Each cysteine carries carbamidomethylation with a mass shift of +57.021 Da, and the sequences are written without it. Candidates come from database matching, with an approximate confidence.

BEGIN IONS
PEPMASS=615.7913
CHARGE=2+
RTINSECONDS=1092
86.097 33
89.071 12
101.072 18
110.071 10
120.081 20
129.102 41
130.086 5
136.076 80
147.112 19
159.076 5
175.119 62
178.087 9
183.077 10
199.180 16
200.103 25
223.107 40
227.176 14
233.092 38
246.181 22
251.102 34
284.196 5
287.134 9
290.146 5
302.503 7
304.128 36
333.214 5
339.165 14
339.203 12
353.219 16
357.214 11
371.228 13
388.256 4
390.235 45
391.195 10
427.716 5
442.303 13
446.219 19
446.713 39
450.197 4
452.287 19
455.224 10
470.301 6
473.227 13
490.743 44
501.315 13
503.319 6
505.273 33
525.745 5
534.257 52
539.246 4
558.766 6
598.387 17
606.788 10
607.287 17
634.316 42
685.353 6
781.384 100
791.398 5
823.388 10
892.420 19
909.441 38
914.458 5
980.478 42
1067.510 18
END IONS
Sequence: YSAQFESKDR (99%)
PTMs: none
Mass error: +0.3 ppm
Neutral mass: 1229.568 Da
What each peak is: 175.119 = y1; 290.146 = y2; 505.273 = y4; 634.316 = y5; 781.384 = y6; 391.195 = y6^2+; 909.441 = y7; 455.224 = y7^2+; 980.478 = y8; 490.743 = y8^2+; 1067.510 = y9; 534.257 = y9^2+; 251.102 = b2; 450.197 = b4; 892.420 = y7-17; 446.219 = y7-18^2+; 446.713 = y7-17^2+; 525.745 = y9-17^2+; 233.092 = b2-18; 304.128 = b3-18; 223.107 = a2; 606.788 = precursor-18^2+; 159.076 = int(SA); 200.103 = int(AQ); 287.134 = int(SAQ); 101.072 = immonium Q; 120.081 = immonium F; 136.076 = immonium Y

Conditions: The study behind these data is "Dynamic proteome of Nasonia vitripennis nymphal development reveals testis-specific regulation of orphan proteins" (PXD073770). The sample is from Nasonia vitripennis. enzyme=trypsin. MS instrument: Q Exactive HF.